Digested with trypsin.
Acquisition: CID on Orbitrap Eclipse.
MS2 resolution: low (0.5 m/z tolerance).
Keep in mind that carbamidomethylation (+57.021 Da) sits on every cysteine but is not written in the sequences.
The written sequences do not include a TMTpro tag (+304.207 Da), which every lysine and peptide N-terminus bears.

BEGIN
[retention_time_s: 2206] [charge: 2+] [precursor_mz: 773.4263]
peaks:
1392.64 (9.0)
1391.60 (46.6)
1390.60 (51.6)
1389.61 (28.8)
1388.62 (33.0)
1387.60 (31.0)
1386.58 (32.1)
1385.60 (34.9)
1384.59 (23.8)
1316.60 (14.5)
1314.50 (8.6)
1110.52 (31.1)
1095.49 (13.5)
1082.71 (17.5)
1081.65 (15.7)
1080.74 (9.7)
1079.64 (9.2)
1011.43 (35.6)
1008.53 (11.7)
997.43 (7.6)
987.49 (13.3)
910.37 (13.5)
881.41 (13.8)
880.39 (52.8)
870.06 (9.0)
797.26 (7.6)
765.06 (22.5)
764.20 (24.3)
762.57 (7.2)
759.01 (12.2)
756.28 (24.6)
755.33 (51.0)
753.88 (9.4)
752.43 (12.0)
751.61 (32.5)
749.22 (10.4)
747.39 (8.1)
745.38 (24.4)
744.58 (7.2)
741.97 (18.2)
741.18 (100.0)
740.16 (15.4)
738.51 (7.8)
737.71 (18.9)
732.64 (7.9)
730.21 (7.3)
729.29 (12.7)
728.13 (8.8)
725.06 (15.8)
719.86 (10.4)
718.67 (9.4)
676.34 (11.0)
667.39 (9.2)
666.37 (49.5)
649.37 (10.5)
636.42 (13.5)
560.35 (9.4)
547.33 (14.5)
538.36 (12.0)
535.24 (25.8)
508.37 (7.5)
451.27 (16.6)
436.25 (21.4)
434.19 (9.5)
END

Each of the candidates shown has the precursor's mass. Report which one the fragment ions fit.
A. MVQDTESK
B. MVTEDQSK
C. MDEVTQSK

MVTEDQSK (B). Matches among the b and y ions: 9 for A, 13 for B and 9 for C.

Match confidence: high, 99%
Fragment assignments: 451.27 y1 | 538.36 y2 | 666.37 y3 | 910.37 y5 | 1011.43 y6 | 1110.52 y7 | 436.25 b1 | 535.24 b2 | 636.42 b3 | 880.39 b5 | 1008.53 b6 | 1095.49 b7 | 434.19 y1-17 | 649.37 y3-17 | 747.39 b4-18 | 667.39 y3+i | 881.41 b5+i